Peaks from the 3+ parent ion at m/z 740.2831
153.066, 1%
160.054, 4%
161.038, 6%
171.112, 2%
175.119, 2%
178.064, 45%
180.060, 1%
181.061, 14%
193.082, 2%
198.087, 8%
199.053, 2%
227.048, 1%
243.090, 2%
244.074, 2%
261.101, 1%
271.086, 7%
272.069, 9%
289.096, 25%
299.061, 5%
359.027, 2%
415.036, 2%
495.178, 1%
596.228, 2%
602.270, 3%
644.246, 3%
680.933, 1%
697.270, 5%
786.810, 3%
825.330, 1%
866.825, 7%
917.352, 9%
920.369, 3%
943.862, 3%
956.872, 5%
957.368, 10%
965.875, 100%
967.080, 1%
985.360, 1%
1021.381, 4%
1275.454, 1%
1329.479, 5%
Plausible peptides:
* C(+57.02)QPTC(+57.02)SRPSC(+57.02)C(+57.02)QTTC(+57.02)C(+57.02)R (confident, 99%)
Modified residues: carbamidomethylation on C1, carbamidomethylation on C5, carbamidomethylation on C10, carbamidomethylation on C11, carbamidomethylation on C15 and carbamidomethylation on C16
Molecular formula: C80H135N31O31S6
Calculated monoisotopic mass: 2217.8265 Da
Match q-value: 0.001
Source protein: Keratin-associated protein 4-9 (KRTAP4-9, Q9BYQ8)
Residues: 60-76
Species: Homo sapiens
Peptide ends: one end was not made by the enzyme
Marked peaks: y(1) = 175.119, a(2) = 261.101, b(2)-H2O = 271.086, b(2)-NH3 = 272.069, b(2) = 289.096, y(3) = 495.178, y(4) = 596.228, PTC(+57.02)SR internal = 602.270, y(5) = 697.270, y(12) 2+ = 786.810, y(6) = 825.330, y(13) 2+ = 866.825, y(14) 2+ = 917.352, y(15)-H2O 2+ = 956.872, y(15)-NH3 2+ = 957.368, y(15) 2+ = 965.875, y(7) = 985.360, y(16)-NH3 2+ = 1021.381, y(10) = 1329.479

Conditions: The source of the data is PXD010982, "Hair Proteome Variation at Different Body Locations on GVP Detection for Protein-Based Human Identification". Derived from Homo sapiens. Recorded for this sample: material: hair. The protease used was trypsin. Spectra were acquired by HCD fragmentation; the instrument was Q Exactive.